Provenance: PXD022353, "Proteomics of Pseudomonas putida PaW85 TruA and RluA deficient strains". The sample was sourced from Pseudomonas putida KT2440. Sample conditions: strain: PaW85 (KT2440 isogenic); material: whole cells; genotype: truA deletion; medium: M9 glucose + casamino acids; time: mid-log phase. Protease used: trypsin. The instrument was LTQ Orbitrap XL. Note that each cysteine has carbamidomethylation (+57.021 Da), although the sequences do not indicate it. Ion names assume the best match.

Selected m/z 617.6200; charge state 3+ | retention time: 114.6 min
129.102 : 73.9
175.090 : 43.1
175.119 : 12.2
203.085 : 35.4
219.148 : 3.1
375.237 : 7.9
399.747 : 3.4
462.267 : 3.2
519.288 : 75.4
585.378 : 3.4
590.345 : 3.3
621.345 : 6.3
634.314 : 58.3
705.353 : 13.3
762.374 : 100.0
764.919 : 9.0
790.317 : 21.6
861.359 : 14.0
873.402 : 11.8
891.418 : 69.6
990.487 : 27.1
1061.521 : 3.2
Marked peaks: y1 (175.119); y3 (375.237); y4 (462.267); y5 (519.288); y6 (634.314); y7 (705.353); y8 (762.374); y9 (891.418); y10 (990.487); y11 (1061.521); b2 (203.085); b8 (790.317); b9 (861.359); y9-H2O (873.402); a2 (175.090)
Possible peptides:
- AMMAEGQAAVEGADGSSLR, probability 0.99
Elemental formula: C73H123N23O29S2
Share of listed intensity explained: 83%
Precursor neutral mass: 1849.838 Da
Residues the ladder does not order: A1-M2, M3-A8, S17-L18